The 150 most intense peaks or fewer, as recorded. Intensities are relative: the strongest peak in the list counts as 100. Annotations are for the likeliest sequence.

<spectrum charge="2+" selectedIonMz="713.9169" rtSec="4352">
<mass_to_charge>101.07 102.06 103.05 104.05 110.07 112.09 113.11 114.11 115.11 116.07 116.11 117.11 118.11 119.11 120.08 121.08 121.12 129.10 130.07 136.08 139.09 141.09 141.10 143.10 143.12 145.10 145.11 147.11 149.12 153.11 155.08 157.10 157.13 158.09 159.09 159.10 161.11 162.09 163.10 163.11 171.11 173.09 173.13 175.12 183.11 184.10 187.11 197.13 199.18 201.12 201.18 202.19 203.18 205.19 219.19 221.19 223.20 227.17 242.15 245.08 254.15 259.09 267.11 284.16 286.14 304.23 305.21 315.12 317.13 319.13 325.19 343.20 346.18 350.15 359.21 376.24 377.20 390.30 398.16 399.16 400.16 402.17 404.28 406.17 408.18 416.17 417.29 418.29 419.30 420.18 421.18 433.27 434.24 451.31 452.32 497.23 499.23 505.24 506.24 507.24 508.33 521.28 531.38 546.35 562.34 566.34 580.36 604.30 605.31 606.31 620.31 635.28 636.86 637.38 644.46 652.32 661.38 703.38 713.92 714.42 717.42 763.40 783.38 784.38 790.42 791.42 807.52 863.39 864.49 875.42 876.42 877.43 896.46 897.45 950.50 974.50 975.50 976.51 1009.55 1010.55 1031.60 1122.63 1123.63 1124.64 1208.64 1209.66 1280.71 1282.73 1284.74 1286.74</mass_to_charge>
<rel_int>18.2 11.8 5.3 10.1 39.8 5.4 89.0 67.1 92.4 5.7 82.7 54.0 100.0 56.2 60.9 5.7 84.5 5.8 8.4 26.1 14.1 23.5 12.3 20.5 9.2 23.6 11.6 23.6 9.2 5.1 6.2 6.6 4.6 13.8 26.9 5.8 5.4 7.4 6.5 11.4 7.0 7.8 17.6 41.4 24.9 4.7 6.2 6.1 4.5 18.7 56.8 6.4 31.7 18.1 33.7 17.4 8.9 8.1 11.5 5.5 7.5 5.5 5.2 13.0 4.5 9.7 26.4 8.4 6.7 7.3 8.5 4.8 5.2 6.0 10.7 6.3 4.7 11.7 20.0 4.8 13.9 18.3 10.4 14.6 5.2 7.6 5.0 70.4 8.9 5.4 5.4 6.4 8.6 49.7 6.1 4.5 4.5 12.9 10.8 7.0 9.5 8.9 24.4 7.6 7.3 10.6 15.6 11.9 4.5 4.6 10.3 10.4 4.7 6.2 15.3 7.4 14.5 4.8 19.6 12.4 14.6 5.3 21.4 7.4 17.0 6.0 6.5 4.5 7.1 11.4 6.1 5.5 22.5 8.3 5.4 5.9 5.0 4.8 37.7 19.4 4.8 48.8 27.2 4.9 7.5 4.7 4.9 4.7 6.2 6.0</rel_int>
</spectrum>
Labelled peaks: 112.09 imm. R-NH3, 113.11 reporter, 114.11 reporter, 115.11 reporter, 116.11 reporter, 117.11 reporter, 118.11 reporter, 119.11 reporter, 121.12 reporter, 136.08 imm. Y, 158.09 y1-NH3, 159.09 imm. W, 175.12 y1, 346.18 y3-NH3, 390.30 a1, 418.29 b1, 419.30 b1+i, 421.18 internal YWA, 434.24 y4, 531.38 b2, 620.31 y5, 644.46 b3, 713.92 p²⁺, 714.42 p²⁺+i, 783.38 y6, 784.38 y6+i, 807.52 b4, 896.46 y7, 1009.55 y8, 1010.55 y8+i
Candidate: (itraq8)-LLIYWASTR [0.99]
Mods: an iTRAQ 8-plex tag on the N-terminus
Molecular formula: C61[13C]7H107N16[15N]O16
Calculated mass: 1425.8287 Da
Precursor mass error: -6.6 ppm
Matched intensity: 43%
Cleavages seen: 6 of 8
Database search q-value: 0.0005
Taxon: Homo sapiens
Measured neutral mass: 1425.819 Da
Residues the ladder does not order: A6-T8

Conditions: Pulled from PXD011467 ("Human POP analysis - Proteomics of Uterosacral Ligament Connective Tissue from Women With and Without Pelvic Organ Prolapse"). Source organism: Homo sapiens. Digestion: trypsin. Note that the instrument was Q Exactive.